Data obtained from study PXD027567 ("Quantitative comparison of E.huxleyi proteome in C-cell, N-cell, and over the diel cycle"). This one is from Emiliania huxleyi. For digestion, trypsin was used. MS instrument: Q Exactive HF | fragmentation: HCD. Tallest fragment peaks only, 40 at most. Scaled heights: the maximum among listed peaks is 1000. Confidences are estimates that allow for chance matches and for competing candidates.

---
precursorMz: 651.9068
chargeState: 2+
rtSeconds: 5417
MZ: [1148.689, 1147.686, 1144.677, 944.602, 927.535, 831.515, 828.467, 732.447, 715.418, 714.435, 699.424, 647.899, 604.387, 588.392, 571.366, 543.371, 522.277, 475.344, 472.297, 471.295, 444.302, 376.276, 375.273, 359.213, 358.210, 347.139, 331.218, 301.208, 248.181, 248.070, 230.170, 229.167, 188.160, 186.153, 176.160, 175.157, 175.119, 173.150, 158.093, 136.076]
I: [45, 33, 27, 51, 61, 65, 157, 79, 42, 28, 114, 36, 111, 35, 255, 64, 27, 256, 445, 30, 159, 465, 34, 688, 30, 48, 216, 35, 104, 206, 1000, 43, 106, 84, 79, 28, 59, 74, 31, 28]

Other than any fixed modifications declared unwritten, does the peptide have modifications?
Modified: yes (a TMT 6/10/11-plex tag on the N-terminus and a TMT 6/10/11-plex tag on K7).

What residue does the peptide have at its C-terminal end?
Lysine (K).

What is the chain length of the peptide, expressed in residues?
7 residues in total.

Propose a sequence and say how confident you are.
[+229.1629]-ELVQEVK[+229.1629] [0.99]

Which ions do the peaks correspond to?
tag ion (230.170), a1 (331.218), y4-NH3++ (358.210), b1 (359.213), y1 (376.276), a2 (444.302), b2 (472.297), y2 (475.344), a3 (543.371), b3 (571.366), y3 (604.387), b4 (699.424), y4-H2O (714.435), y4-NH3 (715.418), y4 (732.447), b5 (828.467), y5 (831.515), b6 (927.535), y6 (944.602)

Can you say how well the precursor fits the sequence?
The calculated m/z equals 651.9053; accordingly, the error equals +2.3 ppm.

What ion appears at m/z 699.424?
The peak at m/z 699.424 is b4: the first 4 residues (ELVQ), charge 1+.